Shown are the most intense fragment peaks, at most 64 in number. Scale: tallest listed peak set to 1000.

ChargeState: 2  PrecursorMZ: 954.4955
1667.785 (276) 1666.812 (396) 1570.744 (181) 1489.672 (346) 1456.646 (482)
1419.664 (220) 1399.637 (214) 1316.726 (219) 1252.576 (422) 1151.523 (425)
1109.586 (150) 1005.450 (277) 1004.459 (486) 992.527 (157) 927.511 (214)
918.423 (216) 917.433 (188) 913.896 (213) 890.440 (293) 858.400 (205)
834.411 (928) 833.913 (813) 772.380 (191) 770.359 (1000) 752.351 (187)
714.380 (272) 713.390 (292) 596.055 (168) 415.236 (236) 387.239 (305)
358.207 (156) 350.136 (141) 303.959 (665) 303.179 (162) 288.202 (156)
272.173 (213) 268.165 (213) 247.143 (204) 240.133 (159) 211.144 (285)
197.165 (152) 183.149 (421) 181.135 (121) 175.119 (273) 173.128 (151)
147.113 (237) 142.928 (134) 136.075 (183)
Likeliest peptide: KLPLGFTFSFPC[Carbamidomethyl]HQTK
Certainty: 0.99
PTMs: carbamidomethylation on C12; Theoretical neutral mass: 1906.9764 Da; Precursor error: +0.0 ppm; Matched intensity: 48%; Protein match: Hexokinase-2 (Hk2, O08528); Residues: 147-162; Protein's organism: Mus musculus; Observed mass: 1906.976 Da
Ions assigned: 147.113 is y(1), 268.165 is int(PLG), 358.207 is y(3)-H2O, 415.236 is int(PLGF), 752.351 is y(6)-H2O, 770.359 is y(6), 833.913 is y(14)++, 834.411 is y(14)++ isotope, 890.440 is y(15)++, 917.433 is y(7), 1004.459 is y(8), 1151.523 is y(9), 1252.576 is y(10), 1399.637 is y(11), 1456.646 is y(12), 1666.812 is y(14)

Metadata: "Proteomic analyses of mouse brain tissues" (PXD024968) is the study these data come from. This one is from Mus musculus. Digestion protease: trypsin. MS instrument: Q Exactive HF | fragmentation: HCD.